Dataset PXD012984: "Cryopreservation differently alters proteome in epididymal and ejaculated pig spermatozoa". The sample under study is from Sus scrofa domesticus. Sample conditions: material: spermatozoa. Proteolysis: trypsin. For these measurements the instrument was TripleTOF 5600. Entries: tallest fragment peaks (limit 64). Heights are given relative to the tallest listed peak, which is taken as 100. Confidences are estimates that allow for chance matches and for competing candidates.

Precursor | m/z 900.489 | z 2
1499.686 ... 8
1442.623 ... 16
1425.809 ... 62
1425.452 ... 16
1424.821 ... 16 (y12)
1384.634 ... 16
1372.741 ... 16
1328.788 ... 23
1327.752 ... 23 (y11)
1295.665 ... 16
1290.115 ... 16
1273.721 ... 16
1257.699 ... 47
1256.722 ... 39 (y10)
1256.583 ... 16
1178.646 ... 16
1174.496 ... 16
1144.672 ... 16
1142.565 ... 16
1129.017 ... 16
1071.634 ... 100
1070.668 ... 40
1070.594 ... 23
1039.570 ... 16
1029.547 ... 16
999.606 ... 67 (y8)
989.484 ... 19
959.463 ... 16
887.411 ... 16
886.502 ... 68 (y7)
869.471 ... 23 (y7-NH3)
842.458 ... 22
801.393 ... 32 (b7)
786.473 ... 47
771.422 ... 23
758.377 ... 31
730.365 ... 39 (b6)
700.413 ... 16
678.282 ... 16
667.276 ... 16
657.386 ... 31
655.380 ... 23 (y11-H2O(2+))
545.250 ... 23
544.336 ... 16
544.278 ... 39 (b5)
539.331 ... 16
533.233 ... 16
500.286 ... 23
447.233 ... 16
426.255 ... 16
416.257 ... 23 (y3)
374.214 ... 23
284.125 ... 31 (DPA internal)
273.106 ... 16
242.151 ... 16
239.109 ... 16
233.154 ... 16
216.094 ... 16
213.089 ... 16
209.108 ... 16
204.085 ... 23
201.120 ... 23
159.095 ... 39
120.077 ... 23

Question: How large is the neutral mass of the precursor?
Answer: Computed: 1798.963 Da. Method: (m/z − 1.00728) × 2.

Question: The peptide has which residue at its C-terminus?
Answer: R, arginine.

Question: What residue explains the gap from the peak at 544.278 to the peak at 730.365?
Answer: The spacing comes out at 186.087. That corresponds to tryptophan (W), residue mass 186.079.

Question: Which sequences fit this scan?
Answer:
- FLDPAWALTQLQQLR [90%]

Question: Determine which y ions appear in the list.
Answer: y3, y7, y8, y10, y11 and y12.

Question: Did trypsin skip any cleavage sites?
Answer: There are none.

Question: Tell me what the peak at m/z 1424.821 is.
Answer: The ion y12 accounts for m/z 1424.821: the last 12 residues (PAWALTQLQQLR), charge 1+.